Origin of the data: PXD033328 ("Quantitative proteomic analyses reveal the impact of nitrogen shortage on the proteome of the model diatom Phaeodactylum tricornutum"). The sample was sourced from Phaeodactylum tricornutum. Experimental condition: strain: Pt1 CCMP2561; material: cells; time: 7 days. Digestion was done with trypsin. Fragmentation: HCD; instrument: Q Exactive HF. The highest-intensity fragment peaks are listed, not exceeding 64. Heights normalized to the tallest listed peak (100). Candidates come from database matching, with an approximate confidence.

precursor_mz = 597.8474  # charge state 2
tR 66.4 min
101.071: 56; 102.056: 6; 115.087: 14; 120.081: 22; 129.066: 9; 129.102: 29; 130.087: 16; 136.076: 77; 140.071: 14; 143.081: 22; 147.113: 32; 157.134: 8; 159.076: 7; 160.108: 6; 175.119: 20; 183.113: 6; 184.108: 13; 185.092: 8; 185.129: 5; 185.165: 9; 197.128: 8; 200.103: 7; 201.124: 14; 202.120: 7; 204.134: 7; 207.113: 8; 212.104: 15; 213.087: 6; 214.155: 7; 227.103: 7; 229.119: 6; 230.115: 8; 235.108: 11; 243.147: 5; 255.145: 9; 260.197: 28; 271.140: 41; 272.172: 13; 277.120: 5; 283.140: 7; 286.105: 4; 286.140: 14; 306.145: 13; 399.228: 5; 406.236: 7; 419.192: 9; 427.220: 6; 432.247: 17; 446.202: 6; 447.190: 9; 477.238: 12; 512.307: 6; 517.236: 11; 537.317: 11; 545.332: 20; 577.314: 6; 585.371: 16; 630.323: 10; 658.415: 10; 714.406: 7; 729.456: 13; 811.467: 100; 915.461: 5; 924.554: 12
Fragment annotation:
- y(1), 175.119
- y(2), 272.172
- y(5), 585.371
- y(7), 811.467
- y(7) 2+, 406.236
- y(8), 924.554
- b(2), 143.081
- b(3), 271.140
- y(2)-NH3, 255.145
- a(2), 115.087
- a(3), 243.147
- int. LPES, 427.220
- immonium Q, 101.071
- immonium E, 102.056
Peptide matches:
1) AAQLPESLLPR (99%)
Monoisotopic mass: 1193.6768 Da
Precursor mass error: +2.9 ppm
Intensity explained: 35%
Protein match: Violaxanthin deepoxidase (VDE, B7FUR6)
Observed mass: 1193.680 Da
Residues whose order the peaks leave open: P5-E6, S7-L9